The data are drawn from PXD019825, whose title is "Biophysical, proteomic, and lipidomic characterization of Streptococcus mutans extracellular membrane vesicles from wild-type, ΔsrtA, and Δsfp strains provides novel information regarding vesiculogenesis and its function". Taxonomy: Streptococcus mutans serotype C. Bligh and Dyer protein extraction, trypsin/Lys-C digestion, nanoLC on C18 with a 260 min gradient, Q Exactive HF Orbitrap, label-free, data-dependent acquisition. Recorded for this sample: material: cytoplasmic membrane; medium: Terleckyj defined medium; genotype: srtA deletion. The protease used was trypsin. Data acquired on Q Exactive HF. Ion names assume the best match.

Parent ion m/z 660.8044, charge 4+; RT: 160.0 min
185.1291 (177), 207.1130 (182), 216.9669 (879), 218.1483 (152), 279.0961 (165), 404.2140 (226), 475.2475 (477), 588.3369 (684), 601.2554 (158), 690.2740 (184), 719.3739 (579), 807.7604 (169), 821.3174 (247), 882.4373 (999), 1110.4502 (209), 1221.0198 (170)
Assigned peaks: 185.13 = internal AL, 218.15 = y2, 279.10 = internal YD, 404.21 = y4, 475.25 = y5, 588.34 = y6, 690.27 = b6, 719.37 = y7, 821.32 = b7, 882.44 = y8, 1110.45 = b10
Assignment: YGEEPNMFAALAYDSVYMIADAAK
Estimated probability: 90%
Modifications: none | Chemical formula: C119H174N26O38S2 | Theoretical neutral mass: 2639.1924 Da | Precursor mass error: -1.5 ppm | Matched intensity: 72% | Cleavages seen: 9 of 23 | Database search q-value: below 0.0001 | Source protein: ABC transporter substrate-binding protein (IGS65_000420, A0AAX1K2I9) | Protein's organism: Streptococcus mutans | Observed mass: 2639.188 Da | Residues whose order the peaks leave open: Y1-N6, F8-A10, L11-V16, D21-A22, A23-K24